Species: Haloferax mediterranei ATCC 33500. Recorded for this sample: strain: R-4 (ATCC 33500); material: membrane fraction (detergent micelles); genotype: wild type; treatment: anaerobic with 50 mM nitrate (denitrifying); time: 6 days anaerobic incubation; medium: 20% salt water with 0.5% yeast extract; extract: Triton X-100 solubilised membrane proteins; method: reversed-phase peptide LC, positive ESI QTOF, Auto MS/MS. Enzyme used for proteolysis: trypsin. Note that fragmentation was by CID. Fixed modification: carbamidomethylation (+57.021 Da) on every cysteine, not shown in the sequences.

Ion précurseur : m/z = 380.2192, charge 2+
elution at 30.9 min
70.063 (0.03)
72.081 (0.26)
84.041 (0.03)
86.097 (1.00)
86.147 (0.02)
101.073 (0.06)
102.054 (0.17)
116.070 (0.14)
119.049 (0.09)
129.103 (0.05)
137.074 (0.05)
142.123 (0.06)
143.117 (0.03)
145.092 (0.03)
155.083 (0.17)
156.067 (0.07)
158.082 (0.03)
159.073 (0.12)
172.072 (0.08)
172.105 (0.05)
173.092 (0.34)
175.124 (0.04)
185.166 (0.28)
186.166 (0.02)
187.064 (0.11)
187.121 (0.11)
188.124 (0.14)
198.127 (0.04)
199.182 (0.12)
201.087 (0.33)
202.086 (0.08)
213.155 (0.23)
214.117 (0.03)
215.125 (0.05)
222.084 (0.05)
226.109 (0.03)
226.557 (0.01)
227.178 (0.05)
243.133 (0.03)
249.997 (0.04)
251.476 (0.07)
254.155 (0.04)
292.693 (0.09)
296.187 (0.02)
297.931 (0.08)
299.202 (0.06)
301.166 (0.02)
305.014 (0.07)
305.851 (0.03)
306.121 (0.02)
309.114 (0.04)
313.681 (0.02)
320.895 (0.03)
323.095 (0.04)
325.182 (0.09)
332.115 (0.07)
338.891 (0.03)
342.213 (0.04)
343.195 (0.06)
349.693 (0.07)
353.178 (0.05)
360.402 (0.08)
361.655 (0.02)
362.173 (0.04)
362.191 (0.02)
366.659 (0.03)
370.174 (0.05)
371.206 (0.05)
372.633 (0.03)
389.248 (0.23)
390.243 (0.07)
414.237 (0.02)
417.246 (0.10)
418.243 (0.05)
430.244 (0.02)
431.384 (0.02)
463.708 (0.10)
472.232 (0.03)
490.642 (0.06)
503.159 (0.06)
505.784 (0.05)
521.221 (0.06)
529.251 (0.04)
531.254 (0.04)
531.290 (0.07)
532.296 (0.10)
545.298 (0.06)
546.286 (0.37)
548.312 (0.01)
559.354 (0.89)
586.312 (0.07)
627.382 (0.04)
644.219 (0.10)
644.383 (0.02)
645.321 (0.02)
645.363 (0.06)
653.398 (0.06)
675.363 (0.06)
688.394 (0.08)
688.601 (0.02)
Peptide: AEGLTLR, probability 80%
Measured neutral mass: 758.424 Da
What each peak is: 86.097 immonium L/I | 102.054 immonium E | 173.092 a2 | 201.087 b2 | 353.178 b4-H2O | 389.248 y3 | 472.232 b5 | 559.354 y5 | 688.394 y6